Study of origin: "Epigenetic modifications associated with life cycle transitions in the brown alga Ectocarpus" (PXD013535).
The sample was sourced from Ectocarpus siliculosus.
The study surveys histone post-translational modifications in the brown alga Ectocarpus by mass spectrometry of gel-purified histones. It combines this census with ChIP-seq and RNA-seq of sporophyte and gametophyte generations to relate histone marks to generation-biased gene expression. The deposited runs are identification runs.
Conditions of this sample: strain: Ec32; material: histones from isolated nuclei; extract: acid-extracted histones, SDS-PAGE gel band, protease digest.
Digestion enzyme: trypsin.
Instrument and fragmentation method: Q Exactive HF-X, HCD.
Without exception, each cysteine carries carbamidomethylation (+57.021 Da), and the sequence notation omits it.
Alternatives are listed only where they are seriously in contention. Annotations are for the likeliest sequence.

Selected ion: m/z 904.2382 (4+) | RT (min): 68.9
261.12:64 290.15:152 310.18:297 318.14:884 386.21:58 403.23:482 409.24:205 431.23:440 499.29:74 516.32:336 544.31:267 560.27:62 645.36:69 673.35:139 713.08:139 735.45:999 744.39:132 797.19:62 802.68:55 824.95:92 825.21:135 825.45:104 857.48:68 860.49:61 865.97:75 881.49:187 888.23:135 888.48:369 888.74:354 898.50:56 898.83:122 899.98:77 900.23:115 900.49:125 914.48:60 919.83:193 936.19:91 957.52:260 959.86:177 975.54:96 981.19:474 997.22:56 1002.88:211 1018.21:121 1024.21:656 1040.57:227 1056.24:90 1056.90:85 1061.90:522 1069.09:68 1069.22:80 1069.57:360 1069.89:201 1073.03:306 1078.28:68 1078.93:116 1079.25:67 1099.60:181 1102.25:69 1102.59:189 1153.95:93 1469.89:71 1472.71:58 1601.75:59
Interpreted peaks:
ion	m/z
y2	310.18
y3	409.24
y8	975.54
y12	1469.89
y12(2+)	735.45
y18(2+)	1069.09
y18(3+)	713.08
y22(3+)	881.49
y23(3+)	919.83
y24(3+)	957.52
y25(3+)	981.19
y26(3+)	1024.21
y27(3+)	1061.90
y28(3+)	1099.60
y28(4+)	824.95
y29(3+)	1153.95
b3	318.14
b4	431.23
b5	544.31
b6	673.35
b7	744.39
b8	857.48
b19(2+)	1073.03
b28(3+)	1069.22
b29(3+)	1102.25
a3	290.15
a4	403.23
a5	516.32
a6	645.36
precursor-64(4+)	888.23
precursor-17(4+)	899.98
PY internal	261.12
y28(4+) iso1	825.21
y28(4+) iso2	825.45
precursor-64(4+) iso1	888.48
precursor-64(4+) iso2	888.74
precursor-17(4+) iso1	900.23
b29(3+) iso1	1102.59
Rank 1: GPYLLEALDTM(ox)KEPTRPTDKPLRLPLQDVYK [0.90]
Modifications: oxidation on M11
Precursor error: +0.3 ppm
Share of listed intensity explained: 77%
Bonds covered: 13 of 30
Protein match: Elongation factor 1-alpha (EEF1A2, D7FZS6)
Protein positions: 213-243
Measured neutral mass: 3612.924 Da